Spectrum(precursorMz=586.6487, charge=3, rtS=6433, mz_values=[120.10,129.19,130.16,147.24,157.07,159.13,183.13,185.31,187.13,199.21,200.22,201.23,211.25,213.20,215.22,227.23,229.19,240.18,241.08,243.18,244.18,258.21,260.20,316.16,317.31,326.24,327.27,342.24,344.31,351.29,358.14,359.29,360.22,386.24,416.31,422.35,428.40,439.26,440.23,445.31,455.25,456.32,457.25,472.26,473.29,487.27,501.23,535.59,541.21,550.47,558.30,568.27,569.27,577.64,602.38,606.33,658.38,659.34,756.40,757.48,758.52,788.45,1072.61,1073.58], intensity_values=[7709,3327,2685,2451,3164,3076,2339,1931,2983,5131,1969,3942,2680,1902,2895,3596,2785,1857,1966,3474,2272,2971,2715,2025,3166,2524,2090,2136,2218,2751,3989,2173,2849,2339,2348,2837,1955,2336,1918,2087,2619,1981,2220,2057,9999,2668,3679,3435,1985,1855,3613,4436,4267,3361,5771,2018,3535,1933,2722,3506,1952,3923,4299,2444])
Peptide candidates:
- LLSNFFAQTEALAFGK picked at isotope +1 (prob. 85%)
Mods: none | Observed mass: 1756.924 Da (M+1 peak) | Order not shown by the fragments: S3-N4, F5-E10, F14-G15
Fragment assignments:
  120.10 imm(F)
  129.19 y1-H2O+
  147.24 y1+
  187.13 y2-NH3+
  199.21 a2+
  227.23 b2+
  351.29 y3+
  422.35 y4+
  428.40 b4+
  535.59 y5+
  606.33 y6+

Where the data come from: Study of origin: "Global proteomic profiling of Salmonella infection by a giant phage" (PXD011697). Species: Salmonella phage SPN3US. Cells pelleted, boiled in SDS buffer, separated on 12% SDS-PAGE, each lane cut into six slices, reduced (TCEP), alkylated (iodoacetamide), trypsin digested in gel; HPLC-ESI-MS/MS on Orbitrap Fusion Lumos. Sample conditions: material: cells; medium: M9CA medium with glucose. The proteins were cleaved with trypsin. Measurements were performed with Orbitrap Fusion Lumos as the instrument. Expect fragment mass errors of up to 0.5 m/z.